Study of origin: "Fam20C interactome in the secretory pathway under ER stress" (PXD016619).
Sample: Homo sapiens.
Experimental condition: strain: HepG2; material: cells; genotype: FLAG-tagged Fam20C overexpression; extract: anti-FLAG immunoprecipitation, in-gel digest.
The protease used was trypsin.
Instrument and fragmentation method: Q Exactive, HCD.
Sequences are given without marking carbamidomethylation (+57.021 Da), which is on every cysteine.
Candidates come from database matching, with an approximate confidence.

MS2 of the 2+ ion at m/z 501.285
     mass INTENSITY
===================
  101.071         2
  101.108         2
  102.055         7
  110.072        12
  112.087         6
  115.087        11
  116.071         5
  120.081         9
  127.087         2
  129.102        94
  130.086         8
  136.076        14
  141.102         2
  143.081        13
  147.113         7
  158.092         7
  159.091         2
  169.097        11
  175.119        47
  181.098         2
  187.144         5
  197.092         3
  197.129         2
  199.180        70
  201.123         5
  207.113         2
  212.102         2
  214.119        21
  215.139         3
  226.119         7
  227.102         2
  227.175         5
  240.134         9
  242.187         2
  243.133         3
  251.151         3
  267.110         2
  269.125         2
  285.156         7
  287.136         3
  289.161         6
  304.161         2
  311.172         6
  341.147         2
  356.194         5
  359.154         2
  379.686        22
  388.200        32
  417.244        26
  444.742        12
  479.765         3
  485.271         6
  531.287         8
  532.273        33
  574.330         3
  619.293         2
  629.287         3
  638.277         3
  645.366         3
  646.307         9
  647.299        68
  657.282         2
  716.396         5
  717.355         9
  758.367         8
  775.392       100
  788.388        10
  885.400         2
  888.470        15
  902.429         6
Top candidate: LIKDDIER, secure, 99%
Mods: none
Chemical formula: C43H76N12O15
Theoretical neutral mass: 1000.5553 Da
Explained intensity: 57%
Stretches of unproven order: none
Labelled peaks: 101.108 imm K; 102.055 imm E; 112.087 imm R-NH3; 158.092 y1-NH3; 175.119 y1; 199.180 a2; 215.139 int IE-CO; 227.175 b2; 242.187 int IK; 243.133 int IE; 287.136 y2-NH3; 304.161 y2; 359.154 int KDD; 379.686 y6-NH3^2; 388.200 y6^2; 417.244 y3; 444.742 y7^2; 532.273 y4; 629.287 y5-H2O; 647.299 y5; 758.367 y6-NH3; 775.392 y6; 888.470 y7